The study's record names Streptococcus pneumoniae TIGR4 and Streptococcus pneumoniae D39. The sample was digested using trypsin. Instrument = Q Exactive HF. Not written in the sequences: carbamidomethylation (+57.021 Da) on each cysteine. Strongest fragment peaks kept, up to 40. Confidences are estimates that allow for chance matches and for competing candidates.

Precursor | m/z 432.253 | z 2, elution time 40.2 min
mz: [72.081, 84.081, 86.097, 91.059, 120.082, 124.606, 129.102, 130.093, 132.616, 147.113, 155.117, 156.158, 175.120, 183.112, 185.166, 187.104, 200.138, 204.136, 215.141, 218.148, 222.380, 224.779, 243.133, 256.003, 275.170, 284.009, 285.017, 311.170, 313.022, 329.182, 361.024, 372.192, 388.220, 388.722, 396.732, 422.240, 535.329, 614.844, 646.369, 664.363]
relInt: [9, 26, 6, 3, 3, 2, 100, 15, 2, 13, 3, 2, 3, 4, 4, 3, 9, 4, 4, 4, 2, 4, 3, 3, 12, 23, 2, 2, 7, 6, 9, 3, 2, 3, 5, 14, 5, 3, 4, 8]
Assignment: AKEIFGAK (confident, 99%)
Calculated mass: 862.4913 Da | Cleavages seen: 7 of 7 | Source protein: Serine hydroxymethyltransferase (glyA, Q04KR0) | Protein positions: 82-89 | Protein's organism: Streptococcus pneumoniae | Observed mass: 862.491 Da
Assigned peaks:
y1-H2O 129.102
K-NH3 immonium 84.081
y4 422.240
y1 147.113
y3 275.170
b2 200.138
y6 664.363
b3 329.182
L/I immonium 86.097
y5 535.329
y7++ 396.732
y2 218.148
b2-NH3 183.112
b6 646.369
F immonium 120.082
y7-NH3++ 388.220
b3-H2O 311.170